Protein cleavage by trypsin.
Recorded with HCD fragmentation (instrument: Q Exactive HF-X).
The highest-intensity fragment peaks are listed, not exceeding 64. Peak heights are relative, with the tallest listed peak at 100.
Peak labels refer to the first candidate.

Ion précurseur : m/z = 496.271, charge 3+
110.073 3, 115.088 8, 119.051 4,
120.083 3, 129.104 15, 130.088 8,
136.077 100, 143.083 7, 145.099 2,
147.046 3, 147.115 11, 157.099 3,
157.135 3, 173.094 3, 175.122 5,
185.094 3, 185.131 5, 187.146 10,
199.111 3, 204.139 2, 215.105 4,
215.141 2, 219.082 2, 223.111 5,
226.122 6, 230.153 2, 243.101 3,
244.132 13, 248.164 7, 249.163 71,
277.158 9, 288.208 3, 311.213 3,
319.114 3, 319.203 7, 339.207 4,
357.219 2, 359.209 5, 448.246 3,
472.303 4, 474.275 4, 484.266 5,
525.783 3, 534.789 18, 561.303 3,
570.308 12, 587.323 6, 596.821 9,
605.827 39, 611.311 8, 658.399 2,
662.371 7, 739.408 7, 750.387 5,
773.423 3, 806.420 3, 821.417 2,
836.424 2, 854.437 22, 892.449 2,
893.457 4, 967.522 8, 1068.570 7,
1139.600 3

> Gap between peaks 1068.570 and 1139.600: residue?
The separation is 71.030, consistent with alanine (A) at residue mass 71.037.

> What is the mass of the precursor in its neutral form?
It is 1485.791 Da, since (m/z − 1.00728) × 3 gives that value.

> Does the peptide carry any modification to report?
Modifications to report: none.

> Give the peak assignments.
115.088 → int. AA-CO
129.104 → y1-H2O
130.088 → y1-NH3
136.077 → imm(Y)
143.083 → int. AA
145.099 → int. AT-CO
147.115 → y1
157.135 → int. IA-CO
173.094 → int. AT
185.131 → int. IA
187.146 → int. TI-CO
215.141 → int. TI
230.153 → y2-H2O
244.132 → int. DK
248.164 → y2
249.163 → a2
277.158 → b2
319.203 → y3
357.219 → int. IDK
448.246 → y4
484.266 → y8++
525.783 → y9-H2O++
534.789 → y9++
561.303 → y10-H2O++
570.308 → y10++
596.821 → y11-H2O++
605.827 → y11++
611.311 → y5
662.371 → y12++
739.408 → y6
836.424 → y7-H2O
854.437 → y7
967.522 → y8
1068.570 → y9
1139.600 → y10

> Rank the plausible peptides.
YIAATIDKYEATK - 99%

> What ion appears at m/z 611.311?
m/z 611.311, ion y5, the last 5 residues (YEATK), charge 1+.

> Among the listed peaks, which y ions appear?
y1, y2, y3, y4, y5, y6, y7, y8, y9, y10, y11 and y12.

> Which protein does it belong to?
Phosphoglucomutase (KII88_03315, A0AB35FYM2, Leuconostoc gelidum), residues 376 to 388 (shared; other genes: 3).

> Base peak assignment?
You are looking at imm(Y) at m/z 136.077, which corresponds to the immonium ion of tyrosine.